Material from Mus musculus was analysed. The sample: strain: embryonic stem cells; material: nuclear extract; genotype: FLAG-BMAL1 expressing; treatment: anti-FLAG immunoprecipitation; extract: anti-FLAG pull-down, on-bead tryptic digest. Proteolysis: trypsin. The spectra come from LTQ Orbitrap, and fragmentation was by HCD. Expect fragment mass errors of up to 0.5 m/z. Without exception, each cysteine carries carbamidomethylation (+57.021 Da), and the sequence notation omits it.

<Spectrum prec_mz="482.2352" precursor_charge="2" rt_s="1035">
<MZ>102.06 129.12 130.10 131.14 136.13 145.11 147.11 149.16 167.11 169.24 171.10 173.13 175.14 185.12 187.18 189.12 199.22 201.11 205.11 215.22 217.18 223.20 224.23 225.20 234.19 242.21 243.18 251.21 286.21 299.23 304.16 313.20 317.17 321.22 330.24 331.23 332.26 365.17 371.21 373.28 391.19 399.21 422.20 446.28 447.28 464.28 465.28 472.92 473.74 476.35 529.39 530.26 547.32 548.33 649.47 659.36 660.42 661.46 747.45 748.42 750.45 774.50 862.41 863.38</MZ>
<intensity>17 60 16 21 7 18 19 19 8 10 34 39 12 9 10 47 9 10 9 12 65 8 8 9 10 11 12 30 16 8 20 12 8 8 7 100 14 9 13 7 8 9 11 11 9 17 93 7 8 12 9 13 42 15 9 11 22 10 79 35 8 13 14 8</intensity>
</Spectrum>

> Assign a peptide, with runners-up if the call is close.
TDSLTDPSK
Conf.: 0.99

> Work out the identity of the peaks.
y1-H2O at 129.12, y1 at 147.11, a2 at 189.12, b2 at 217.18, y2 at 234.19, b3-H2O at 286.21, b3 at 304.16, y3-H2O at 313.20, y3 at 331.23, b4-H2O at 399.21, y4 at 446.28, y5-NH3 at 530.26, y5 at 547.32, y5 M+1 at 548.33, y6 at 660.42, y6 M+1 at 661.46, y7 at 747.45, y7 M+1 at 748.42, y8 at 862.41, y8 M+1 at 863.38

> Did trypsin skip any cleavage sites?
None present.

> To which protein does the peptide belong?
Circadian locomoter output cycles protein kaput (Clock, O08785), residues 843 to 851.

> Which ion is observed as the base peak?
m/z: 331.23 | Ion: y3 | Description: the last 3 residues (PSK), charge 1+